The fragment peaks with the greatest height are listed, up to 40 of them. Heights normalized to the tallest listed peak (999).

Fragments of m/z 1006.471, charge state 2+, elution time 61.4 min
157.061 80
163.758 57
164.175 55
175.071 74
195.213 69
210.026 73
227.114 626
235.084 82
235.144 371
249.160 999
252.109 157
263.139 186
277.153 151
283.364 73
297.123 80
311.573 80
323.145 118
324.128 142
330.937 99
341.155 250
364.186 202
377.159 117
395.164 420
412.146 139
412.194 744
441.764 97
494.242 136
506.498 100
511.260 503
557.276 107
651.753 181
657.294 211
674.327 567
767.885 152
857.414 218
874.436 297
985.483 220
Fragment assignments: 227.114 y2 | 341.155 y3 | 412.194 y4 | 511.260 y5 | 674.327 y6 | 874.436 y8 | 277.153 b2 | 364.186 b3 | 323.145 y3-H2O | 324.128 y3-NH3 | 395.164 y4-NH3 | 494.242 y5-NH3 | 657.294 y6-NH3 | 857.414 y8-NH3 | 985.483 y9-NH3 | 249.160 a2 | 157.061 int(SS-H2O) | 175.071 int(SS) | 235.144 int(YV-CO) | 252.109 int(NH) | 263.139 int(YV)
Ranked matches:
- YISSGTDGSAAQSLYVANHA (90%)
Matched intensity: 81% | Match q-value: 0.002 | Termini: one end was not made by the enzyme | Residues the ladder does not order: Y1-I2, S4-Q12, S13-L14, H19-A20

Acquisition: The sample: organism: Carassius carassius. Digestion protease: trypsin. Instrument: Q Exactive.